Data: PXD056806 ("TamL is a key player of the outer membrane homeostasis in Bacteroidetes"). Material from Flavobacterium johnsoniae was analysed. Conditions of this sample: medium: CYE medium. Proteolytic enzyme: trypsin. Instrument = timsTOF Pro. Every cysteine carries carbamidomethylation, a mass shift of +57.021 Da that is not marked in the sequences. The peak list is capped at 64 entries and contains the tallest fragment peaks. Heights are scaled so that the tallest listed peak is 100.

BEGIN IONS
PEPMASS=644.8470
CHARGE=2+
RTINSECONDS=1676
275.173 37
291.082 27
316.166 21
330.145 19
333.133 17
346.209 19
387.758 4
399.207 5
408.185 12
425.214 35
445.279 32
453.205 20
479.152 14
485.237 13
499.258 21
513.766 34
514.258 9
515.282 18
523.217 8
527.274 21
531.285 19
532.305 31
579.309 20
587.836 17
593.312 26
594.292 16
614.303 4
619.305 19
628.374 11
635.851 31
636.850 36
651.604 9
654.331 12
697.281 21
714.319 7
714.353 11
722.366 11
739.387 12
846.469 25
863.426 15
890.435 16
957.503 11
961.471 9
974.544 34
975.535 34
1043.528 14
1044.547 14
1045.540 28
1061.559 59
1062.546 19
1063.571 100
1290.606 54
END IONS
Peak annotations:
| m/z | ion |
|---|---|
| 275.173 | y(2) +QK |
| 346.209 | y(3) +A |
| 445.279 | y(4) +V |
| 532.305 | y(5) +S |
| 846.469 | y(8) +NSL |
| 974.544 | y(9) +Q |
| 1061.559 | y(10) +S |
| 531.285 | y(10)++ |
| 587.836 | y(11)++ +L |
| 515.282 | y(5)-NH3 |
| 628.374 | y(6)-NH3 |
| 957.503 | y(9)-NH3 |
| 1044.547 | y(10)-NH3 |
| 579.309 | y(11)-NH3++ |
| 425.214 | b(4)-H2O |
| 739.387 | b(7)-H2O |
| 635.851 | precursor-H2O++ |
Proposed sequence: NLSQNSLSVAQK - 99%
Modified residues: none; Calculated mass: 1287.6783 Da; Share of listed intensity explained: 38%; Organism: Flavobacterium johnsoniae; Precursor neutral mass: 1287.679 Da